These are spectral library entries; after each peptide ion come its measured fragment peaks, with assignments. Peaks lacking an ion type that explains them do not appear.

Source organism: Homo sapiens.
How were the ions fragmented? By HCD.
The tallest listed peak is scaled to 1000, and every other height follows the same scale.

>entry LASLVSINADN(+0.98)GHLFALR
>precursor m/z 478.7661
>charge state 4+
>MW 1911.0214
110.072 : 327 imm H / 120.082 : 316 imm F / 158.093 : 453 y1-NH3 / 175.120 : 840 y1 / 254.152 : 507 b3-H2O / 272.163 : 367 b3
288.206 : 560 y2 / 359.243 : 352 y3 / 378.733 : 360 y6++ / 407.245 : 391 y7++ / 464.756 : 837 y8++ / 506.314 : 1000 y4
522.271 : 544 y9++ / 557.790 : 444 y10++ / 606.295 : 516 y11-NH3++ / 614.812 : 370 y11++ / 619.396 : 951 y5 / 813.481 : 328 y7
928.507 : 651 y8 / 1043.536 : 415 y9
$$$$
How sure: secure